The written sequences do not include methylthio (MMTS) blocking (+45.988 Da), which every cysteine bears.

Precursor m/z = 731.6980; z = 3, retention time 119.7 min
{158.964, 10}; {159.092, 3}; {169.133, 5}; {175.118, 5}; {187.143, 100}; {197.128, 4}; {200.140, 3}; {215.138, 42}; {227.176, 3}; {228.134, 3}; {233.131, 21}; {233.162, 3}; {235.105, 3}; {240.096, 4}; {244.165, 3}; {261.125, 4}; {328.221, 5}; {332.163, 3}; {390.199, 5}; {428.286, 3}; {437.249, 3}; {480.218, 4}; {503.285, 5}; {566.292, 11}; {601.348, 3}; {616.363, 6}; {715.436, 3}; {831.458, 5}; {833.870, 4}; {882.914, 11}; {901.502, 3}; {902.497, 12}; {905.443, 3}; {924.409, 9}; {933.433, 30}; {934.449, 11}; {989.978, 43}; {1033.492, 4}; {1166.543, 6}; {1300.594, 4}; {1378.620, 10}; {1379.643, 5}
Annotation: y1 (175.118), a2 (187.143), b2-H2O (197.128), b2 (215.138), int(IL) (227.176), b3 (328.221), y5-H2O++ (332.163), y3 (437.249), y4 (566.292), y14++ (882.914), y7 (924.409), y15++ (933.433), y16++ (989.978), y9 (1166.543), y11 (1378.620)
Candidate: TILTVMRPDIENEDEYVR
Estimated confidence: near certain
Explained intensity: 67%
Bonds covered: 9 of 17
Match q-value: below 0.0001
Source protein: U2 snRNP component HSH155 (HSH155, P49955)
Location: 277-294
Organism: Saccharomyces cerevisiae
Order not fixed by the main ion series: T1-I2, V5-R7, P8-D9, I10-E11, N12-D14, Y16-V17

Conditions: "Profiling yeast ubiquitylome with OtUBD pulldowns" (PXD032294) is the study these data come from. Origin (species): Saccharomyces cerevisiae. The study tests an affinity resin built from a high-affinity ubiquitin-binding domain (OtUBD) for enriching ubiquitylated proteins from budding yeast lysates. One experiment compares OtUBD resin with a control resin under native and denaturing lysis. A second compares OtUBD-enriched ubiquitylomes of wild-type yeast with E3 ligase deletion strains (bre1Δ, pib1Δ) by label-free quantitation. The protease used was trypsin. The experiment used Q Exactive as its mass spectrometer.